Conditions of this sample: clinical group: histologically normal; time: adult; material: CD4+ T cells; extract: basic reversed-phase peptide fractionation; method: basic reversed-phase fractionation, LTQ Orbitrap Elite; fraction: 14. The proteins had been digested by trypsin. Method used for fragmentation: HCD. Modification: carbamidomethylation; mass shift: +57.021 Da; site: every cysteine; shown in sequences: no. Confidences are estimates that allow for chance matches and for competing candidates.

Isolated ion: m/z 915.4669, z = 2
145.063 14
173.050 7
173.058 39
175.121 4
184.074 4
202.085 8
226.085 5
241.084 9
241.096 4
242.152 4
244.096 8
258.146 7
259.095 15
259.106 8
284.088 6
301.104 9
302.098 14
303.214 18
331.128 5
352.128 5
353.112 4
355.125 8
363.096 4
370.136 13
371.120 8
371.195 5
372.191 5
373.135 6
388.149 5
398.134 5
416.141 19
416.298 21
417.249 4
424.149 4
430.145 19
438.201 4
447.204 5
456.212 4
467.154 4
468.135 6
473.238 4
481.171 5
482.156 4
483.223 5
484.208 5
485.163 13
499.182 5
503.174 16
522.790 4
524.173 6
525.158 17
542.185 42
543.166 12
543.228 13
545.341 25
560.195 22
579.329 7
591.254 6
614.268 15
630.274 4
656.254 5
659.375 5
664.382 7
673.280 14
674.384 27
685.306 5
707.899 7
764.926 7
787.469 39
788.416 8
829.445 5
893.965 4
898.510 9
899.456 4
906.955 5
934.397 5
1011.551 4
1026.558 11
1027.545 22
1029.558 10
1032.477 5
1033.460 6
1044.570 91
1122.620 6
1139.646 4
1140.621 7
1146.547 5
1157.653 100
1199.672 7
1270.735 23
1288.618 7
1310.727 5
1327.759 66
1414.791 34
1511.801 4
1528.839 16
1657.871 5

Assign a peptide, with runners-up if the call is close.
[+43.0058]-EENSGLLQELEELRK
Certainty: 99%
Other possibilities: n/a

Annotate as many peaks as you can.
145.063 -> a1, 173.058 -> b1, 241.084 -> int EE-H2O, 242.152 -> int LQ, 258.146 -> int SGL, 259.095 -> int EE, 259.106 -> int NSG, 284.088 -> b2-H2O, 302.098 -> b2, 303.214 -> y2, 331.128 -> int ENS, 371.195 -> int LQE, 372.191 -> int NSGL, 388.149 -> a3, 398.134 -> b3-H2O, 416.141 -> b3, 416.298 -> y3, 485.163 -> b4-H2O, 503.174 -> b4, 522.790 -> y8²⁺, 542.185 -> b5-H2O, 543.166 -> b5-NH3, 545.341 -> y4, 560.195 -> b5, 579.329 -> y9²⁺, 656.254 -> b6-NH3, 664.382 -> y11²⁺, 673.280 -> b6, 674.384 -> y5, 707.899 -> y12²⁺, 764.926 -> y13²⁺, 787.469 -> y6, 829.445 -> y14²⁺, 906.955 -> p-NH3²⁺, 1026.558 -> y8-H2O, 1027.545 -> y8-NH3, 1044.570 -> y8, 1139.646 -> y9-H2O, 1140.621 -> y9-NH3, 1157.653 -> y9, 1270.735 -> y10, 1310.727 -> y11-NH3, 1327.759 -> y11, 1414.791 -> y12, 1511.801 -> y13-NH3, 1528.839 -> y13, 1657.871 -> y14

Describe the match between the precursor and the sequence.
With a calculated m/z of 915.4656, the error comes to +1.4 ppm.